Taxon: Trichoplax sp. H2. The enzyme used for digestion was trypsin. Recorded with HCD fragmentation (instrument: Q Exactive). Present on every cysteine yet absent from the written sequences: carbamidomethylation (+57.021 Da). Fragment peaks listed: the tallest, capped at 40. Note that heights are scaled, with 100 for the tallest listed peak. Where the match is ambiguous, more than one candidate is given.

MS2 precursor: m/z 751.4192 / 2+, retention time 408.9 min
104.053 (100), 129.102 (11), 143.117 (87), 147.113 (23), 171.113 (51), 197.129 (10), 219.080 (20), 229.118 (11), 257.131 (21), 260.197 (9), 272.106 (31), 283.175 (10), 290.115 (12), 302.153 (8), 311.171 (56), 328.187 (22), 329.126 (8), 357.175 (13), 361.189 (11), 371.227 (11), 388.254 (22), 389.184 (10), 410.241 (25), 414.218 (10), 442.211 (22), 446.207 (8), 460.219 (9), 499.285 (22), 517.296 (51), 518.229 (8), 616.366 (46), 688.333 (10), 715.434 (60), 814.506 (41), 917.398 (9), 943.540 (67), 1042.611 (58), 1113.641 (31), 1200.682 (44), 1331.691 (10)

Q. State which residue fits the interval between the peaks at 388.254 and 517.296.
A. Observed 129.042, residue mass 129.043, matched to glutamate (E).

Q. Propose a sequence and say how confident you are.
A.
1. GIMSAVEVVVEQLK	0.99

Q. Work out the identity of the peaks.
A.
104.053,Imm-M
129.102,y1-H2O
143.117,a2
147.113,y1
171.113,b2
219.080,int MS
229.118,int VE
260.197,y2
272.106,int MSA-H2O
290.115,int MSA
302.153,b3
328.187,int VEV
357.175,int VEQ
361.189,a4
371.227,y3-NH3
388.254,y3
389.184,b4
442.211,b5-H2O
460.219,b5
499.285,y4-H2O
517.296,y4
616.366,y5
688.333,b7
715.434,y6
814.506,y7
943.540,y8
1042.611,y9
1113.641,y10
1200.682,y11

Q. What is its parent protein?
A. Heat shock protein 60 (TRIADDRAFT_54071, B3RR11, Trichoplax adhaerens), residues 144 to 157.

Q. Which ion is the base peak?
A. At m/z 104.053: Imm-M, corresponding to the immonium ion of methionine.